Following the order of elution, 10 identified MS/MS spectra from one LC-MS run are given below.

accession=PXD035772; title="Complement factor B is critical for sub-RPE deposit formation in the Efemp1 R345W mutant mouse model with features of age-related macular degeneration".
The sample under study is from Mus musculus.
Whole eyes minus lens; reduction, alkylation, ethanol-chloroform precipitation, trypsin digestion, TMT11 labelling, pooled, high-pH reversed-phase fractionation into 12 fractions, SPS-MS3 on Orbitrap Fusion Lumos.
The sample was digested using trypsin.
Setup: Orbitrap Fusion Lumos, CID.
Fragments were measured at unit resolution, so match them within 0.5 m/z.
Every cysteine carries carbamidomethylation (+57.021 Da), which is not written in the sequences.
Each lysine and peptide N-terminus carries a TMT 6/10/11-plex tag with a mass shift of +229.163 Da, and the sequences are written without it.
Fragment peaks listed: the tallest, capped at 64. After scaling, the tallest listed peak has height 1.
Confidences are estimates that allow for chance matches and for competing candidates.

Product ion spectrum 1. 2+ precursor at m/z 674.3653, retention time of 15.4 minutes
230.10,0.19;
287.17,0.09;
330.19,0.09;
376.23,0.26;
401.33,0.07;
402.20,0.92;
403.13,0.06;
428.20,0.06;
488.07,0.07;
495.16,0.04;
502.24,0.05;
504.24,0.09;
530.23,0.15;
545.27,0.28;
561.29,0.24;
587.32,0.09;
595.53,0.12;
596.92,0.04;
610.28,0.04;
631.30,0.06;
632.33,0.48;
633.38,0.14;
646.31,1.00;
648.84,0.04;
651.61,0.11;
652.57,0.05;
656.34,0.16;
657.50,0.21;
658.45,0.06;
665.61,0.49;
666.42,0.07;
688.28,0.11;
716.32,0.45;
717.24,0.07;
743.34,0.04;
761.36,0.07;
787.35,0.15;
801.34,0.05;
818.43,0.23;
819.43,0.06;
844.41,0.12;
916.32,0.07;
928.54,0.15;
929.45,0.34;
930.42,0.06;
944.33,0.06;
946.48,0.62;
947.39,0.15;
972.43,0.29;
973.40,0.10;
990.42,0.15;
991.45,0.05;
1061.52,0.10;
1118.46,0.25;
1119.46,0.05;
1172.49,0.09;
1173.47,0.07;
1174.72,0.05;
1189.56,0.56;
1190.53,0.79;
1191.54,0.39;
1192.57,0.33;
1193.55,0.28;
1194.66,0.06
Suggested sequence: GDQGEAGQK, 99%
Formula: C50[13C]8H96N14[15N]2O20; Theoretical neutral mass: 1346.7196 Da; Cleavages seen: 8 of 8
Peaks accounted for:
y1 +K: 376.23
y2 +Q: 504.24
y3 +G: 561.29
y4 +A: 632.33
y5 +E: 761.36
y6 +G: 818.43
y7 +Q: 946.48
y8 +D: 1061.52
b1 +G: 287.17
b2 +D: 402.20
b3 +Q: 530.23
b4 +G: 587.32
b5 +E: 716.32
b6 +A: 787.35
b7 +G: 844.41
b8 +Q: 972.43
y5-H2O: 743.34
y6-NH3: 801.34
y7-H2O: 928.54
y7-NH3: 929.45
a3: 502.24
a5: 688.28
p-H2O^2: 665.61
b2 M+1: 403.13
y4 M+1: 633.38
b5 M+1: 717.24
y6 M+1: 819.43
y7-NH3 M+1: 930.42
y7 M+1: 947.39
b8 M+1: 973.40

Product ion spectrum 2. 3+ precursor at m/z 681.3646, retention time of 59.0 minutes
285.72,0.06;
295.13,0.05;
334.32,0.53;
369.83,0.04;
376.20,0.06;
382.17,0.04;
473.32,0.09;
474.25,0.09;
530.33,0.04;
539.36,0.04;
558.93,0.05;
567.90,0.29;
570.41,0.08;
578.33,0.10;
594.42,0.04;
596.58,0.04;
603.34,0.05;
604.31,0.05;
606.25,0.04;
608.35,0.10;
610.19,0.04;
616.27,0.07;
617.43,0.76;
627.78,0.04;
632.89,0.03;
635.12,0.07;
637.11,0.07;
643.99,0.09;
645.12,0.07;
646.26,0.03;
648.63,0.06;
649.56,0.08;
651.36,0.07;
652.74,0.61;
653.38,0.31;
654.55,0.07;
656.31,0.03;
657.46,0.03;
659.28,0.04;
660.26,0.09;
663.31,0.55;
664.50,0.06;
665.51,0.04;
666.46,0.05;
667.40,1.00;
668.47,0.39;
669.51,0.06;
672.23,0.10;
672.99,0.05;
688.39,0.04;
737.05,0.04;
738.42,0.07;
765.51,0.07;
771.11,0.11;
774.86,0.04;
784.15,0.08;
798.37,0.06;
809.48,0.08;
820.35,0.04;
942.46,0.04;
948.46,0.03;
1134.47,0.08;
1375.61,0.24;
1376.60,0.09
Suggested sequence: SEGTSEQEGVAAPPPK, 99%
Formula: C82[13C]8H146N20[15N]2O31; Theoretical neutral mass: 2041.0733 Da; Cleavages seen: 9 of 15
Peaks accounted for:
y1 +K: 376.20
y2 +P: 473.32
y3 +P: 570.41
y3^2: 285.72
y4 +P: 667.40
y4^2: 334.32
y5 +A: 738.42
y5^2: 369.83
y6 +A: 809.48
b6: 820.35
b7 +Q: 948.46
b9 +EG: 1134.47
b9^2: 567.90
b10^2 +V: 617.43
b11^2 +A: 652.74
b12 +A: 1375.61
b12^2: 688.39
b8-H2O^2: 530.33
b10-H2O^2: 608.35
b11-H2O^2: 643.99
a5: 663.31
y4 M+1: 668.47
b12 M+1: 1376.60

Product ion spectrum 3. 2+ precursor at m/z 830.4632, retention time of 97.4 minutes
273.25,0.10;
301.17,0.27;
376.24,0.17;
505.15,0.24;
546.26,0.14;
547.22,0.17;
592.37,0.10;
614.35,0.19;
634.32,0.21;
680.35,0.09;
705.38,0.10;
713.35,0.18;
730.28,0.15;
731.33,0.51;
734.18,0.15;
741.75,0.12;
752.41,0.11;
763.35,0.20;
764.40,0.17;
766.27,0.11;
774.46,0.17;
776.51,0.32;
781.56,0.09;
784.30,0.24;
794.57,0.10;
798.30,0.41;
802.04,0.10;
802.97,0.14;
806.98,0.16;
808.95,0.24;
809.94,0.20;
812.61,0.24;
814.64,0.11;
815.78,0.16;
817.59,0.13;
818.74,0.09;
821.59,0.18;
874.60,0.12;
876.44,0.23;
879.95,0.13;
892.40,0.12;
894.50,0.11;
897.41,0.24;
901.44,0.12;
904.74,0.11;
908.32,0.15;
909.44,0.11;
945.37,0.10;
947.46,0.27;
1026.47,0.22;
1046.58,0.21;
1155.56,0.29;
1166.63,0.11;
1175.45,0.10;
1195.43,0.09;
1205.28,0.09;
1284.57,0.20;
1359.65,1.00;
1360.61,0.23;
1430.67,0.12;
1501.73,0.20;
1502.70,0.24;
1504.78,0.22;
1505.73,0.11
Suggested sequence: APSEVAIEEEK, 99%
Formula: C67[13C]8H124N14[15N]2O25; Theoretical neutral mass: 1658.9133 Da; Cleavages seen: 9 of 10
Peaks accounted for:
y1 +K: 376.24
y2 +E: 505.15
y3 +E: 634.32
y4 +E: 763.35
y5 +I: 876.44
y6 +A: 947.46
y7 +V: 1046.58
y8 +E: 1175.45
y10 +PS: 1359.65
y10^2: 680.35
b1 +A: 301.17
b4 +PSE: 614.35
b5 +V: 713.35
b6 +A: 784.30
b7 +I: 897.41
b8 +E: 1026.47
b9 +E: 1155.56
b10 +E: 1284.57
a1: 273.25
p-H2O^2: 821.59
y10 M+1: 1360.61

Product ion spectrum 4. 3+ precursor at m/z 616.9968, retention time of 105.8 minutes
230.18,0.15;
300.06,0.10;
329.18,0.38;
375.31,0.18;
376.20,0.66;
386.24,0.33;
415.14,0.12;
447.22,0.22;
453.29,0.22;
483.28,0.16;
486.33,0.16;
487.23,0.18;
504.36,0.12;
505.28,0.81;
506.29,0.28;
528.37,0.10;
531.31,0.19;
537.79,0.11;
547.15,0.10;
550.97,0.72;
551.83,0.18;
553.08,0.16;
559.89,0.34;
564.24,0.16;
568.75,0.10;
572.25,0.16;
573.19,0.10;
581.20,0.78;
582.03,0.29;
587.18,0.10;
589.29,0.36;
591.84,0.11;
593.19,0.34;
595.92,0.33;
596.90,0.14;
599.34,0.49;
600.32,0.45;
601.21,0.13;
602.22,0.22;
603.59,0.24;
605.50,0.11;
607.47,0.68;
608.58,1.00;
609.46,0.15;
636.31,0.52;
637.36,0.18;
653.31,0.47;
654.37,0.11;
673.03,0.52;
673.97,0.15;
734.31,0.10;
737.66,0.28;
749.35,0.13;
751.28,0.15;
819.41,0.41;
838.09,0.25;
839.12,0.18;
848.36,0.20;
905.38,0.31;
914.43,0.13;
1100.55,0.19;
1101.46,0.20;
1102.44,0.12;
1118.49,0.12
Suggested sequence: GQIEEQGELMEK, 99%
Formula: C73[13C]8H135N17[15N]2O27S; Theoretical neutral mass: 1847.9705 Da; Cleavages seen: 8 of 11
Peaks accounted for:
y1 +K: 376.20
y2 +E: 505.28
y3 +M: 636.31
y4 +L: 749.35
y4^2: 375.31
b2 +GQ: 415.14
b3 +I: 528.37
b6 +EEQ: 914.43
b7^2 +G: 486.33
b8 +E: 1100.55
b8^2: 550.97
b9^2 +L: 607.47
b10^2 +M: 673.03
b11^2 +E: 737.66
y2-H2O: 487.23
y2 M+1: 506.29
y3 M+1: 637.36

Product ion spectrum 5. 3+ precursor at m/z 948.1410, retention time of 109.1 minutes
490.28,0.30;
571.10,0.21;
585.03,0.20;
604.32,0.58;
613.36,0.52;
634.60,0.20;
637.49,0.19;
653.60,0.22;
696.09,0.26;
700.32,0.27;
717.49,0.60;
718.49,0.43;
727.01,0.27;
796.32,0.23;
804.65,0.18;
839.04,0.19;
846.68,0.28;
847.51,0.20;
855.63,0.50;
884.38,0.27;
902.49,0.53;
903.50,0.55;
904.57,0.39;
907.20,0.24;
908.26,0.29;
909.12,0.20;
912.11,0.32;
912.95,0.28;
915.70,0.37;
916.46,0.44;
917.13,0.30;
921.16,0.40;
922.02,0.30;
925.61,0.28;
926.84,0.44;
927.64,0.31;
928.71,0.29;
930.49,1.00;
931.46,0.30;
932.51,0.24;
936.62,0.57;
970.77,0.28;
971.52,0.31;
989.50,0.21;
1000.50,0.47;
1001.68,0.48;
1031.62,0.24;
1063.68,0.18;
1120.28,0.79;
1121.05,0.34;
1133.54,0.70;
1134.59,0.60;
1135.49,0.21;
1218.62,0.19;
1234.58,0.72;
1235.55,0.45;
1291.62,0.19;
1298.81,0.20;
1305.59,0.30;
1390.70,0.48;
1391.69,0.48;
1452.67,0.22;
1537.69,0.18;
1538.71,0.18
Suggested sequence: NGLVSSCSVTGVM[Oxidation]SDNSGQLNNK, 99%
Formula: C109[13C]8H198N32[15N]2O43S2; Theoretical neutral mass: 2841.4003 Da; Cleavages seen: 13 of 22
Peaks accounted for:
y2 +NK: 490.28
y3 +N: 604.32
y4 +L: 717.49
y6 +GQ: 902.49
y7 +S: 989.50
y9 +DN: 1218.62
y10 +S: 1305.59
y10^2: 653.60
y11 +M[Oxidation]: 1452.67
y11^2: 727.01
y14^2 +TGV: 855.63
b4: 613.36
b5 +S: 700.32
b9: 1133.54
b10 +T: 1234.58
b11 +G: 1291.62
b12 +V: 1390.70
b12^2: 696.09
b13 +M[Oxidation]: 1537.69
b19^2: 1063.68
b20^2 +L: 1120.28
b11-H2O^2: 637.49
y13-NH3^2 or y13-H2O^2: 796.32
b9 M+1: 1134.59
b10 M+1: 1235.55
b12 M+1: 1391.69
b13 M+1: 1538.71

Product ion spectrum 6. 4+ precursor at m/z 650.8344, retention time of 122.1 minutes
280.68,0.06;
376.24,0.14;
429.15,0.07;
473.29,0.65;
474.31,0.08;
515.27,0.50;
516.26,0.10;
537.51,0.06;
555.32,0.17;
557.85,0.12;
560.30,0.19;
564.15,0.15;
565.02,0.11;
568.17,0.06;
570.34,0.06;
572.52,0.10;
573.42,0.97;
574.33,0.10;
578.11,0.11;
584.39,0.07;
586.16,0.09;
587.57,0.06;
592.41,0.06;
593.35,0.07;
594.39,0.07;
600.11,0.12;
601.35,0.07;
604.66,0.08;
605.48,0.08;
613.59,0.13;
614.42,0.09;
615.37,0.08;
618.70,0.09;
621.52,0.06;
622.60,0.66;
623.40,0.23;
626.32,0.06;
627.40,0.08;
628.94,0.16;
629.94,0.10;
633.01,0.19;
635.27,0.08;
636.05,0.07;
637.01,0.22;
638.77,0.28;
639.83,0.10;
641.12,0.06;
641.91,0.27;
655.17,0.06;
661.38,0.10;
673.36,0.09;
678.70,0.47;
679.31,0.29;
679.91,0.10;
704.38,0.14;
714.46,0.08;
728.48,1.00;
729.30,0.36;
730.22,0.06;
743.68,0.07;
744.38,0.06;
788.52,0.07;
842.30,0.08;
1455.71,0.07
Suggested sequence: DVAPPM[Oxidation]EEEIVPGNDTTSPK, 90%
Formula: C106[13C]8H184N24[15N]2O40S; Theoretical neutral mass: 2599.3093 Da; Cleavages seen: 8 of 19
Peaks accounted for:
y1 +K: 376.24
y2 +P: 473.29
y3 +S: 560.30
y3^2: 280.68
y4 +T: 661.38
y9^2: 573.42
b3 +DVA: 515.27
b8^2: 557.85
b10^2 +EI: 678.70
b11 +V: 1455.71
b11^2: 728.48
a4: 584.39
y10^2 or b9^2: 622.60
y2 M+1: 474.31
b3 M+1: 516.26

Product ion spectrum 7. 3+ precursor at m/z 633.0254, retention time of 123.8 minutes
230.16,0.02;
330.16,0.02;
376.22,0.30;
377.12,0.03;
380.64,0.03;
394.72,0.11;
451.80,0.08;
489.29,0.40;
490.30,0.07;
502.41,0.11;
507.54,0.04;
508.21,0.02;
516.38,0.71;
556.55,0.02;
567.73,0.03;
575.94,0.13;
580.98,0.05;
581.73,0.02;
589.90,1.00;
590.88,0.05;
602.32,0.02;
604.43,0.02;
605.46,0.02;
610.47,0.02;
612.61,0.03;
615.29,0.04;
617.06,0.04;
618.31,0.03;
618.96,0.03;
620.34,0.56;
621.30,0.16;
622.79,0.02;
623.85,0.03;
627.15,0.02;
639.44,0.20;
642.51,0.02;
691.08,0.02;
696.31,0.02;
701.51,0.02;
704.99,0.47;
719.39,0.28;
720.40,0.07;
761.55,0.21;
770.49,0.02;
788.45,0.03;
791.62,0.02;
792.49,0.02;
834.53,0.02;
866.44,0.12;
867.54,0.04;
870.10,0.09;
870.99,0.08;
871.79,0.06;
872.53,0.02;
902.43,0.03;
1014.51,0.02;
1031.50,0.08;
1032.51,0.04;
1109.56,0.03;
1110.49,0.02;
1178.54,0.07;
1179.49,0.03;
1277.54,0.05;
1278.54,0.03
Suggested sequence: RTTAENEFVMLK, 99%
Formula: C78[13C]8H143N19[15N]2O24S; Theoretical neutral mass: 1896.0545 Da; Cleavages seen: 7 of 11
Peaks accounted for:
y1 +K: 376.22
y2 +L: 489.29
y3 +M: 620.34
y4 +V: 719.39
y5 +F: 866.44
y7 +NE: 1109.56
b5: 788.45
b5^2: 394.72
b6 +N: 902.43
b6^2: 451.80
b7 +E: 1031.50
b7^2: 516.38
b8 +F: 1178.54
b8^2: 589.90
b9 +V: 1277.54
b9^2: 639.44
b10^2 +M: 704.99
b11^2 +L: 761.55
y3-H2O: 602.32
y1 M+1: 377.12
y2 M+1: 490.30
y3 M+1: 621.30
y4 M+1: 720.40
y5 M+1: 867.54
b7 M+1: 1032.51
y7 M+1: 1110.49
b8 M+1: 1179.49
b9 M+1: 1278.54

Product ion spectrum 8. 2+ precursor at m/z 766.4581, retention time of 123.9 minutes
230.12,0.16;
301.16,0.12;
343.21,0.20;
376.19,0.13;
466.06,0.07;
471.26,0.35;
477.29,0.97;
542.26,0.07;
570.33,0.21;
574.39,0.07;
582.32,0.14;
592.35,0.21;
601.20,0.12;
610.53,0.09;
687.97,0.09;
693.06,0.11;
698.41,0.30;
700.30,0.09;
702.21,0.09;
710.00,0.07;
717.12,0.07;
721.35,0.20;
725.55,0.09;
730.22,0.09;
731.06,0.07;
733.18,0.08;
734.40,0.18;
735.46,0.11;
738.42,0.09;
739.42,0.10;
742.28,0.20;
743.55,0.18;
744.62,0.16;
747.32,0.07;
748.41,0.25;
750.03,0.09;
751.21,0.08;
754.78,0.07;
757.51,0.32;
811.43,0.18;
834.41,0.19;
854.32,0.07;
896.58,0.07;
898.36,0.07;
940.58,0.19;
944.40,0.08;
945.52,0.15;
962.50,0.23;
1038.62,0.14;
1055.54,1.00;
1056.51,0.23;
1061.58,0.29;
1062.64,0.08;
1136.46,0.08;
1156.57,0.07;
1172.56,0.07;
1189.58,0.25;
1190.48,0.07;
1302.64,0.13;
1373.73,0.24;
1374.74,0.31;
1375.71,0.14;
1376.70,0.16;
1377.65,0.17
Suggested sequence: LQVQLEDTK, 99%
Formula: C62[13C]8H120N14[15N]2O21; Theoretical neutral mass: 1530.9023 Da; Cleavages seen: 8 of 8
Peaks accounted for:
y1 +K: 376.19
y2 +T: 477.29
y3 +D: 592.35
y4 +E: 721.35
y5 +L: 834.41
y6 +Q: 962.50
y7 +V: 1061.58
y8 +Q: 1189.58
b1 +L: 343.21
b2 +Q: 471.26
b3 +V: 570.33
b4 +Q: 698.41
b5 +L: 811.43
b6 +E: 940.58
b7 +D: 1055.54
b8 +T: 1156.57
y3-H2O: 574.39
y6-H2O: 944.40
y6-NH3: 945.52
y8-NH3: 1172.56
b7-NH3: 1038.62
a3: 542.26
p-H2O^2: 757.51
b7 M+1: 1056.51
y7 M+1: 1062.64
y8 M+1: 1190.48

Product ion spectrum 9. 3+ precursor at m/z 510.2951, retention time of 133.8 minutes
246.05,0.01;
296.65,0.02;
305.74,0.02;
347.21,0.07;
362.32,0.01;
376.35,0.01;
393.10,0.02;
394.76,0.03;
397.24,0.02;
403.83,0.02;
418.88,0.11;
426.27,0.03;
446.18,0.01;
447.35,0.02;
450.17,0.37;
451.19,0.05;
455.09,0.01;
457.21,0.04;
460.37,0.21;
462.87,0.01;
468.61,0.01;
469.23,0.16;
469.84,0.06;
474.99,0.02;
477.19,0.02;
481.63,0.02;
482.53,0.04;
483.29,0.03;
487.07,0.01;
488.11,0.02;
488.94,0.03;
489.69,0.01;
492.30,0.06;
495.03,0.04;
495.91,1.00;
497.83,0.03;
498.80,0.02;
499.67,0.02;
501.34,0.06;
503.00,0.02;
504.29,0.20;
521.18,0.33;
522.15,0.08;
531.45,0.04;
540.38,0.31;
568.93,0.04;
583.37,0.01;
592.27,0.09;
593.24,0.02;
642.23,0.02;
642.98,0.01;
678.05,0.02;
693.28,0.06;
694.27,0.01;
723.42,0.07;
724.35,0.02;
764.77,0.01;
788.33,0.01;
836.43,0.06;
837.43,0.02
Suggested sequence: PVSPLLTAAGM[Oxidation]AR, 90%; alternatively YFSLPSVIFAR, 5%
More than one sequence is compatible with the scan.
Formula: C64[13C]4H118N17[15N]O19S; Theoretical neutral mass: 1527.8646 Da; Cleavages seen: 7 of 12
Peaks accounted for for the first candidate:
y4: 450.17
y5 +A: 521.18
y6 +A: 592.27
y6^2: 296.65
y7 +T: 693.28
y7^2: 347.21
y8^2 +L: 403.83
b2 +PV: 426.27
b5 +SPL: 723.42
b6 +L: 836.43
b6^2: 418.88
b7^2 +T: 469.23
b9^2 +AA: 540.38
b10^2 +G: 568.93
b8-H2O^2: 495.91
y9^2 or b7-H2O^2: 460.37
y5 M+1: 522.15
y6 M+1: 593.24
y7 M+1: 694.27
b5 M+1: 724.35
b6 M+1: 837.43

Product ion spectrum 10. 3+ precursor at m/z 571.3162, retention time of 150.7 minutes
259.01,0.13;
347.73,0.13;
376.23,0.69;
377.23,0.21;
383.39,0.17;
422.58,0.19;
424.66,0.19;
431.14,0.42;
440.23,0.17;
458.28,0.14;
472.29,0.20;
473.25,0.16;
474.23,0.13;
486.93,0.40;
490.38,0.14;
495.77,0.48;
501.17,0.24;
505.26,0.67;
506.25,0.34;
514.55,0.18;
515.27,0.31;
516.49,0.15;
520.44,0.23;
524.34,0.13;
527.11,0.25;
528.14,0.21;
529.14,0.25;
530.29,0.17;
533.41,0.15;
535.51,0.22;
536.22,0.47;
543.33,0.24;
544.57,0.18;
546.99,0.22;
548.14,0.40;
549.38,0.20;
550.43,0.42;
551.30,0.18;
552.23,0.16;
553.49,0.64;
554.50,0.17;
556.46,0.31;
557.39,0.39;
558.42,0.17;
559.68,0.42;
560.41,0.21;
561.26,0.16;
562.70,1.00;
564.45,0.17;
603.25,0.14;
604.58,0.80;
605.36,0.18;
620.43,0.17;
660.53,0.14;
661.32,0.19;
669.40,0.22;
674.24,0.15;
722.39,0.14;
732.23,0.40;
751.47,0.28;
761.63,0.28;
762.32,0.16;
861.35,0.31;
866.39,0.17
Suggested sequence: VM[Oxidation]VFEENLEK, 95%
Formula: C71[13C]8H128N14[15N]2O23S; Theoretical neutral mass: 1710.9268 Da; Cleavages seen: 6 of 9
Peaks accounted for:
y1 +K: 376.23
y2 +E: 505.26
y4 +NL: 732.23
y5 +E: 861.35
y5^2: 431.14
y6^2 +E: 495.77
b4: 722.39
b7^2 +EEN: 548.14
b8^2 +L: 604.58
b2-H2O: 458.28
y1 M+1: 377.23